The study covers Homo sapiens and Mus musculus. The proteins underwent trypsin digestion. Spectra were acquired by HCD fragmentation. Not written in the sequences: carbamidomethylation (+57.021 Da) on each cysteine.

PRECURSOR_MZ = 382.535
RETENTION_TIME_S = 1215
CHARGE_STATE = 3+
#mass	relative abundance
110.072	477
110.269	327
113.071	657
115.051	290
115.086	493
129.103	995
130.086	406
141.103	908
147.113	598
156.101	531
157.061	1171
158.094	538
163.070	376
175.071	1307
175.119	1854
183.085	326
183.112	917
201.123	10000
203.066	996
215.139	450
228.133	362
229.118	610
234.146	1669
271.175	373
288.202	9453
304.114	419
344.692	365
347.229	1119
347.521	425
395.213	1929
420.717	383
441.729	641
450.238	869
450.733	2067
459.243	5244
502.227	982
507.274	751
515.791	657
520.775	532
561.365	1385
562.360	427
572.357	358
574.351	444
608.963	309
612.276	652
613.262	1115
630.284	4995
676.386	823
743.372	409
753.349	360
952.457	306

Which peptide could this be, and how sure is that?
DLQTREDIR
How sure: high

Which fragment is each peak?
y1	175.12
y2	288.20
y5(2+)	344.69
y6(2+)	395.21
y7(2+)	459.24
y8(2+)	515.79
b2	229.12
b6	743.37
y1-NH3	158.09
y2-NH3	271.18
y7-H2O(2+)	450.24
y7-NH3(2+)	450.73
y8-NH3(2+)	507.27
a2	201.12
int TRED	502.23